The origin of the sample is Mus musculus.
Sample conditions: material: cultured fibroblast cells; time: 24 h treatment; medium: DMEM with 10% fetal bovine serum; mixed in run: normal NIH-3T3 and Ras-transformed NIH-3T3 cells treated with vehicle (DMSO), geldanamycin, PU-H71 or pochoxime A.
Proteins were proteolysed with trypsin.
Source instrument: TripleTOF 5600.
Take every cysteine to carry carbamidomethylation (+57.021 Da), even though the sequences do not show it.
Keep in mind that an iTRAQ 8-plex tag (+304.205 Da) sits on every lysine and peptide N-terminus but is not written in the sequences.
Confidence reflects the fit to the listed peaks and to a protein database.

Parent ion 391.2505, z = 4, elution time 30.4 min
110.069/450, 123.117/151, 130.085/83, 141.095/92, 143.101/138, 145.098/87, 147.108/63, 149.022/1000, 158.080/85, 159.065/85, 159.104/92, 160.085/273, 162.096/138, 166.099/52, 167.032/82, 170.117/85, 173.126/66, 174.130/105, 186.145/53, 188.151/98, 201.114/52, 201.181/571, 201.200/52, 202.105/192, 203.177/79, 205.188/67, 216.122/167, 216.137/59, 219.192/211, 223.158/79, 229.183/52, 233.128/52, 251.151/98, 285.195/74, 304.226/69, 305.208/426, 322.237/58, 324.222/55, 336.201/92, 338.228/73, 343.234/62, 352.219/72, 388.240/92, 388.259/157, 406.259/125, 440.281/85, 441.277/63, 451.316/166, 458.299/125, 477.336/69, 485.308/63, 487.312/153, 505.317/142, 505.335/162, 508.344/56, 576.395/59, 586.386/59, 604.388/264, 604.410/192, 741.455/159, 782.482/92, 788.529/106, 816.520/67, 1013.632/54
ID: TVVHLLSGK
Confidence: 0.99
PTMs: only the fixed ones; Molecular formula: C57[13C]14H124N18[15N]2O18; Calculated monoisotopic mass: 1560.9813 Da; Mass error: -5.4 ppm; Explained intensity: 21%; Bonds covered: 6 of 8; Protein's organism: Mus musculus; Precursor neutral mass: 1560.973 Da; Residues the ladder does not order: L5-S7
Assigned peaks:
110.069/450 (imm H), 123.117/151 (unassigned), 130.085/83 (unassigned), 141.095/92 (unassigned), 143.101/138 (unassigned), 145.098/87 (unassigned), 147.108/63 (unassigned), 149.022/1000 (unassigned), 158.080/85 (unassigned), 159.065/85 (unassigned), 159.104/92 (unassigned), 160.085/273 (unassigned), 162.096/138 (unassigned), 166.099/52 (unassigned), 167.032/82 (unassigned), 170.117/85 (unassigned), 173.126/66 (unassigned), 174.130/105 (unassigned), 186.145/53 (unassigned), 188.151/98 (unassigned), 201.114/52 (unassigned), 201.181/571 (unassigned), 201.200/52 (unassigned), 202.105/192 (unassigned), 203.177/79 (unassigned), 205.188/67 (unassigned), 216.122/167 (unassigned), 216.137/59 (unassigned), 219.192/211 (unassigned), 223.158/79 (unassigned), 229.183/52 (unassigned), 233.128/52 (unassigned), 251.151/98 (unassigned), 285.195/74 (unassigned), 304.226/69 (unassigned), 305.208/426 (unassigned), 322.237/58 (unassigned), 324.222/55 (unassigned), 336.201/92 (int VVH), 338.228/73 (unassigned), 343.234/62 (unassigned), 352.219/72 (unassigned), 388.240/92 (unassigned), 388.259/157 (unassigned), 406.259/125 (b1+), 440.281/85 (unassigned), 441.277/63 (unassigned), 451.316/166 (y1+), 458.299/125 (unassigned), 477.336/69 (a2+), 485.308/63 (unassigned), 487.312/153 (b2-H2O+), 505.317/142 (unassigned), 505.335/162 (b2+), 508.344/56 (y2+), 576.395/59 (a3+), 586.386/59 (b3-H2O+), 604.388/264 (b3+), 604.410/192 (unassigned), 741.455/159 (b4+), 782.482/92 (unassigned), 788.529/106 (unassigned), 816.520/67 (unassigned), 1013.632/54 (unassigned)